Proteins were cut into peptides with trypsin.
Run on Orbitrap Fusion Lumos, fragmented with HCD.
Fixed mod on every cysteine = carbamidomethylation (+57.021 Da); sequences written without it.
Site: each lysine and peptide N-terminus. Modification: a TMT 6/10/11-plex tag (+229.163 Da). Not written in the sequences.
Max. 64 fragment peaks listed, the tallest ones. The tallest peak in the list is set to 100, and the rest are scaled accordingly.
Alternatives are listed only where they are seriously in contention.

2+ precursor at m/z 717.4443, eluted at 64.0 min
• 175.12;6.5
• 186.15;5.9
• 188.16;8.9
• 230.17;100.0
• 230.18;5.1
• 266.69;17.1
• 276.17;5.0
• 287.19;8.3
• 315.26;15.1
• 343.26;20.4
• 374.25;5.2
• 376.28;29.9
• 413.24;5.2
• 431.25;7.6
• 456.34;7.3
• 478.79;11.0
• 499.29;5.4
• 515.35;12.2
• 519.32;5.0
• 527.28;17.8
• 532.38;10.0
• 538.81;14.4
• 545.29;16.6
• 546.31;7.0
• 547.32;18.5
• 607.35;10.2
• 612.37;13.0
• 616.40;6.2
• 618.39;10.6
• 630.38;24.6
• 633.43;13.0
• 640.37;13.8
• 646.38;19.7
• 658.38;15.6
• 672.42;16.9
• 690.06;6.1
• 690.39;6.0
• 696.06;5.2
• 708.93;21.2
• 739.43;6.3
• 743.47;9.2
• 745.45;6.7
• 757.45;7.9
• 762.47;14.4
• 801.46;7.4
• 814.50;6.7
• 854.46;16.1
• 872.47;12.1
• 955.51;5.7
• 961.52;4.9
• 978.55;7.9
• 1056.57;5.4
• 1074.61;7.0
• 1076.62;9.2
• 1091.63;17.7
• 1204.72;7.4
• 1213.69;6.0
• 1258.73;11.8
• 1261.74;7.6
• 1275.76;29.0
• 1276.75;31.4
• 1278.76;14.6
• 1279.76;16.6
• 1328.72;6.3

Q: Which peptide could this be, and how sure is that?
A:
1. IITDETRK	99%

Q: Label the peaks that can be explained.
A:
* 376.28 = y1
* 532.38 = y2
* 633.43 = y3
* 762.47 = y4
* 978.55 = y6
* 1091.63 = y7
* 343.26 = b1
* 456.34 = b2
* 672.42 = b4
* 801.46 = b5
* 515.35 = y2-NH3
* 616.40 = y3-NH3
* 745.45 = y4-NH3
* 961.52 = y6-NH3
* 1074.61 = y7-NH3
* 315.26 = a1
* 708.93 = prec-NH3++
* 230.17 = whole tag